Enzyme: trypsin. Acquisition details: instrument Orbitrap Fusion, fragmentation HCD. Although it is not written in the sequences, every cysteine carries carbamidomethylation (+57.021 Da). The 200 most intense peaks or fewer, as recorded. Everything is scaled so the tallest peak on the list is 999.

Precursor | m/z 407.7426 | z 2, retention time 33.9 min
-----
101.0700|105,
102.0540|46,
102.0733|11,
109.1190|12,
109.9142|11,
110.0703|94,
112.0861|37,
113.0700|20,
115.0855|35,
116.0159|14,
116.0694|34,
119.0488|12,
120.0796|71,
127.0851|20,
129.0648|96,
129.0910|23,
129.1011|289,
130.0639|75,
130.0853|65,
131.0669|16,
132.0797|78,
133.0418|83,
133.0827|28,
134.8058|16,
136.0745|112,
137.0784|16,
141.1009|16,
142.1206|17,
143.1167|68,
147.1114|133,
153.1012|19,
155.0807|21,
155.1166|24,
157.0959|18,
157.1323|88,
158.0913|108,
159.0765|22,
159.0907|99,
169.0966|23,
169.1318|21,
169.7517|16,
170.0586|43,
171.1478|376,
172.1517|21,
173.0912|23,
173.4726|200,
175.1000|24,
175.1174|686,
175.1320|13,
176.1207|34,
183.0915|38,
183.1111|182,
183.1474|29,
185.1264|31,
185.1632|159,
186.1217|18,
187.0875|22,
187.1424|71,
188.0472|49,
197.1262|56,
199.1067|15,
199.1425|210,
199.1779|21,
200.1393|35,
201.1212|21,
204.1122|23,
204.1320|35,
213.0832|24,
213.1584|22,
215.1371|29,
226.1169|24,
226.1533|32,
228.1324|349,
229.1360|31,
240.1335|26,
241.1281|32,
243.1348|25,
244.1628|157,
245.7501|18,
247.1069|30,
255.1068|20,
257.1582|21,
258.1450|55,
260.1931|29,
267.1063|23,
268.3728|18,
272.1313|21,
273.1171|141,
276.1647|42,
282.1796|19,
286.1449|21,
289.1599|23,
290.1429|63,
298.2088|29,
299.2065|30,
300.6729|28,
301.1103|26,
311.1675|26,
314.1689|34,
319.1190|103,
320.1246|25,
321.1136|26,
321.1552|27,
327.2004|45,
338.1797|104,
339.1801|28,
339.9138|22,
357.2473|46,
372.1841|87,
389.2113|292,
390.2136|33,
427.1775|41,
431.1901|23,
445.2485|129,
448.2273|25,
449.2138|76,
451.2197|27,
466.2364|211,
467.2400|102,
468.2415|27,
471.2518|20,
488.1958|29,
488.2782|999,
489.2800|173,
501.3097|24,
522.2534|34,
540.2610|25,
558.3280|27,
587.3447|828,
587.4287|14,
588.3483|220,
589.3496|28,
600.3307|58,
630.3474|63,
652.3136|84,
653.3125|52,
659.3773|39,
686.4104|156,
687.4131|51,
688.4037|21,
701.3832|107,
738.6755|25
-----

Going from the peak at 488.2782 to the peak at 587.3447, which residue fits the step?
The distance between the peaks is 99.0665, which fits the residue mass of valine (V), 99.0684.

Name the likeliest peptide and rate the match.
GAVVVVDR (prob. 0.99)

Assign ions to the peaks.
101.0700: a2 | 102.0733: a2 iso1 | 112.0861: imm(R-NH3) | 129.0648: b2 | 158.0913: y1-NH3 | 171.1478: int. VV-CO | 172.1517: int. VV-CO iso1 | 175.1174: y1 | 176.1207: y1 iso1 | 199.1425: int. VV | 200.1393: a3 | 228.1324: b3 | 229.1360: b3 iso1 | 272.1313: y2-H2O | 273.1171: y2-NH3 | 290.1429: y2 | 298.2088: int. VVV | 299.2065: a4 | 314.1689: int. VVD | 327.2004: b4 | 372.1841: y3-NH3 | 389.2113: y3 | 390.2136: y3 iso1 | 471.2518: y4-NH3 | 488.2782: y4 | 489.2800: y4 iso1 | 587.3447: y5 | 588.3483: y5 iso1 | 589.3496: y5 iso2 | 686.4104: y6 | 687.4131: y6 iso1

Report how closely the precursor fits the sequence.
The theoretical value, m/z 407.7427, yields a relative error of -0.3 ppm.